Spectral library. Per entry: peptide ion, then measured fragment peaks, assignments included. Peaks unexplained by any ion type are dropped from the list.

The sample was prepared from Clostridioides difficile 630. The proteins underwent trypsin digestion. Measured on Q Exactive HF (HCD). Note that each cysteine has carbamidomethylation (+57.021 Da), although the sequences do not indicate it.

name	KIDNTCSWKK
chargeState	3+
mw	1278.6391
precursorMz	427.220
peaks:
129.103;100 [y1-18],
130.086;17 [y1-17],
133.043;25 [immonium C(cam)],
147.113;18 [y1],
159.092;17 [immonium W],
201.123;9 [internal ID-28],
225.160;4 [b2-17],
229.118;3 [internal ID],
230.078;5 [internal DN],
246.124;2 [internal SW-28],
257.198;3 [y2-18],
274.119;8 [internal SW],
275.208;17 [y2],
315.182;8 [internal WK],
339.202;2 [b3-18],
340.186;4 [b3-17],
346.166;2 [y5-17(2+)],
357.212;3 [b3],
405.203;3 [y6(2+)],
421.543;11 [p-17(3+)],
454.231;16 [b4-17],
461.287;10 [y3],
462.224;3 [y7(2+)],
471.257;6 [b4],
511.231;2 [y8-17(2+)],
519.735;8 [y8(2+)],
548.321;31 [y4],
554.295;3 [b5-18],
555.279;4 [b5-17],
572.303;7 [b5],
576.280;7 [y9(2+)],
708.351;20 [y5],
809.398;8 [y6],
923.438;8 [y7],
1021.441;3 [y8-17],
1038.465;8 [y8]
ID confidence: very strong, 99%

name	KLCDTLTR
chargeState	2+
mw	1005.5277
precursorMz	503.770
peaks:
101.108;4 [a1],
133.043;3 [immonium C(cam)],
158.093;4 [y1-17],
175.119;40 [y1],
224.176;10 [b2-18],
225.160;4 [b2-17],
242.188;3 [b2],
276.169;5 [y2],
389.249;3 [y3],
490.301;33 [y4],
494.773;3 [p-18(2+)],
495.263;13 [p-17(2+)],
517.250;3 [b4],
587.317;3 [y5-18],
605.325;23 [y5],
765.356;100 [y6],
878.440;84 [y7]
ID confidence: very strong, 99%

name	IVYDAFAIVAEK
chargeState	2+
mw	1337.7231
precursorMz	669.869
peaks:
120.081;15 [immonium F],
129.102;14 [y1-18],
130.087;7 [y1-17],
136.076;38 [immonium Y],
147.113;13 [y1],
185.165;100 [a2],
191.117;2 [internal AF-28],
213.160;39 [b2],
219.113;5 [internal AF],
251.103;3 [internal YD-28],
258.146;4 [y2-18],
276.157;3 [y2],
279.097;12 [internal YD],
290.152;3 [internal AFA],
300.156;2 [internal VAE],
332.198;3 [internal FAI],
334.139;6 [internal DAF],
347.192;17 [y3],
350.135;12 [internal YDA],
378.166;5 [internal VYD],
403.234;5 [internal AFAI],
405.176;13 [internal DAFA],
446.261;20 [y4],
559.349;10 [y5],
630.386;15 [y6],
777.453;14 [y7],
848.487;18 [y8],
963.514;25 [y9],
1126.583;37 [y10],
1225.646;2 [y11]
ID confidence: very strong, 99%

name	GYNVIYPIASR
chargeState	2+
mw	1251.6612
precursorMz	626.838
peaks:
136.076;36 [immonium Y],
175.120;10 [y1],
183.149;2 [internal PI-28],
186.124;21 [internal NV-28],
193.097;45 [a2],
211.144;2 [internal PI],
214.118;12 [internal NV],
221.092;24 [b2],
261.125;1 [internal YP],
278.113;6 [internal YN],
282.181;8 [internal PIA],
307.140;6 [a3],
316.163;2 [y3-17],
327.201;4 [internal NVI],
333.189;1 [y3],
335.135;41 [b3],
374.205;2 [internal IYP],
377.182;1 [internal YNV],
406.210;14 [a4],
434.203;14 [b4],
445.244;4 [internal YPIA],
530.264;1 [b5-17],
543.325;51 [y5],
688.377;4 [y6-18],
689.363;6 [y6-17],
706.389;88 [y6],
819.472;100 [y7],
918.541;20 [y8]
ID confidence: very strong, 99%

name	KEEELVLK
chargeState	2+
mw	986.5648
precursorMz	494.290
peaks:
102.055;6 [immonium E],
129.103;100 [y1-18],
130.087;37 [y1-17],
147.113;51 [y1],
240.136;7 [b2-18],
260.197;19 [y2],
372.177;7 [internal EEL],
388.137;7 [internal EEE],
472.348;3 [y4],
485.773;16 [p-17(2+)],
499.204;5 [b4-17],
501.223;3 [internal EEEL],
612.294;6 [b5-17],
629.313;10 [b5],
700.384;3 [a6],
728.382;14 [b6],
730.436;14 [y6],
841.468;7 [b7],
859.479;24 [y7]
ID confidence: very strong, 99%

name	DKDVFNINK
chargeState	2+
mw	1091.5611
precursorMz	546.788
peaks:
120.081;5 [immonium F],
129.103;100 [y1-18],
130.087;10 [y1-17],
147.113;15 [y1],
187.107;2 [internal DV-28],
200.139;2 [internal NI-28],
215.103;5 [internal DV],
226.119;44 [b2-18],
227.102;7 [b2-17],
228.135;5 [internal NI],
244.130;22 [b2],
261.156;31 [y2],
262.119;14 [internal FN],
341.146;8 [b3-18],
359.156;17 [b3],
361.187;7 [internal VFN],
362.171;3 [internal DVF],
374.241;10 [y3],
375.201;2 [internal FNI],
430.231;2 [a4],
458.224;7 [b4],
474.270;1 [internal VFNI],
476.216;12 [internal DVFN],
480.758;1 [y8-17(2+)],
488.285;12 [y4],
489.276;7 [y8(2+)],
577.295;1 [a5],
587.284;2 [b5-18],
605.292;2 [b5],
618.328;1 [y5-17],
635.352;25 [y5],
702.311;2 [b6-17],
719.336;6 [b6],
734.421;13 [y6],
831.434;1 [y7-18],
832.422;8 [b7],
849.447;40 [y7]
ID confidence: very strong, 99%